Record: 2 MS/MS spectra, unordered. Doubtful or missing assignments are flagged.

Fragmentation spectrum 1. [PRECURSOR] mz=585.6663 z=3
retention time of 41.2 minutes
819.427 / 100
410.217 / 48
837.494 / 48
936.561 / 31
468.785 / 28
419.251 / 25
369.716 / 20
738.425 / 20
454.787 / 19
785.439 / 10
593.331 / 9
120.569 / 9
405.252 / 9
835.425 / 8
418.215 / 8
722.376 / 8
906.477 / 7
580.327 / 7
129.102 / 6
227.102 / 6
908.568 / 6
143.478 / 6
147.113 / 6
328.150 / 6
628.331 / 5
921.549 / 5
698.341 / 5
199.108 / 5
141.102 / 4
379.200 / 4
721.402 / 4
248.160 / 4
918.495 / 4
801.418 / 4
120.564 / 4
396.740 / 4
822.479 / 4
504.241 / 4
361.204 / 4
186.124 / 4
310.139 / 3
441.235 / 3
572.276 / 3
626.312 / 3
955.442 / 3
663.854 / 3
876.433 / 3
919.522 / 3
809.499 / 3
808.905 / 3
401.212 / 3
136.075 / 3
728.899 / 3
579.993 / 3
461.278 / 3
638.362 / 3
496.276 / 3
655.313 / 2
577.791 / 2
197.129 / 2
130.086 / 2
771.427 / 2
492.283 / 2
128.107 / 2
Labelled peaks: 147.113: y1 +K | 248.160: y2 +T | 379.200: y3 +M | 492.283: y4 +I | 593.331: y5 +T | 722.376: y6 +E | 819.427: y7 +P | 410.217: y7^2 | 918.495: y8 +V | 728.899: y13^2 | 785.439: y14^2 +I | 738.425: b6 | 369.716: b6^2 | 837.494: b7 +V | 419.251: b7^2 | 936.561: b8 +V | 468.785: b8^2 | 129.102: y1-H2O | 130.086: y1-NH3 | 801.418: y7-H2O | 401.212: y7-H2O^2 | 141.102: b2-H2O^2 | 721.402: b6-NH3 | 361.204: b6-NH3^2 | 809.499: a7 | 908.568: a8 | 579.993: precursor-NH3^3 | 197.129: int. VP | 199.108: int. PE-CO | 227.102: int. PE | 310.139: int. PET-H2O | 328.150: int. PET | 441.235: int. PETI | 572.276: int. PETIM
Peptide call: K[+57.0215]IRPADVVPETIMTK (low, 45%); or [+57.0215]-KIRPADVVPETIMTK (low, 45%)
The peaks do not settle the modification site.
Source protein: Condensin complex subunit dpy-26 (dpy-26, G5EGE9) | Position in protein: 39-53

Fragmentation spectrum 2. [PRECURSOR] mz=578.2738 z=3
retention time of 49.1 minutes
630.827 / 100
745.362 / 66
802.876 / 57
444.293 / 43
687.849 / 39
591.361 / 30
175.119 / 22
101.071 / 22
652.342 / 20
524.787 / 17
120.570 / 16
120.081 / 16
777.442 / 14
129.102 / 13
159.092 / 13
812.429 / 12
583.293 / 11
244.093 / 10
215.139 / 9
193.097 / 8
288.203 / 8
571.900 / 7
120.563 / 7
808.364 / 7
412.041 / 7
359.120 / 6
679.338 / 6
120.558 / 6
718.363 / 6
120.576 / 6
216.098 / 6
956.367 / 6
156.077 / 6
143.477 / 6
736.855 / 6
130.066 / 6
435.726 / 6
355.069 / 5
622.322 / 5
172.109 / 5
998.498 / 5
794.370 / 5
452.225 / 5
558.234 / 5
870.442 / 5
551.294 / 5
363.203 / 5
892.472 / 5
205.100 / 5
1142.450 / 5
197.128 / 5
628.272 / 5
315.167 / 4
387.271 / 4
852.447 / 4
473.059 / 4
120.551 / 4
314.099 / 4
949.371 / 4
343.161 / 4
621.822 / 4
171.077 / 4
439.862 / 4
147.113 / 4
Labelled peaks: 175.119: y1 +R | 288.203: y2 +I | 387.271: y3 +V | 444.293: y4 +G | 591.361: y5 +F | 777.442: y6 +W | 892.472: y7 +D | 524.787: y8^2 +R | 630.827: y10^2 +PD | 687.849: y11^2 +N | 745.362: y12^2 +D | 802.876: y13^2 +D | 244.093: b2 +[+57.0215]-AD | 359.120: b3 +D | 956.367: b8 | 1142.450: b9 +W | 621.822: y10-H2O^2 | 679.338: y11-NH3^2 | 736.855: y12-NH3^2 | 794.370: y13-NH3^2 | 101.071: a1 | 216.098: a2 | 120.081: imm(F) | 159.092: imm(W) | 622.322: y10-H2O^2 isotope
Peptide call: [+57.0215]-ADDNPDRDWFGVIR (medium, 80%)

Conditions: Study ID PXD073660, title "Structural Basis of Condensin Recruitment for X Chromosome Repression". Sample source (organism): Caenorhabditis elegans. The study asks how the C. elegans dosage compensation condensin IDC is recruited to the X chromosomes and identifies SDC-3 as an adaptor binding the DPY-27 elbow. Purified recombinant condensin IDC subcomplexes and SDC-3 fragments were cross-linked with BS3 and analysed by cross-linking mass spectrometry to support cryo-EM structural modelling. Recorded for this sample: treatment: BS3 cross-linking; dose: 0.5 mM BS3; extract: in-gel trypsin digest of cross-linked bands. The protein sample was treated with trypsin for digestion. Instrument of acquisition: Orbitrap Ascend.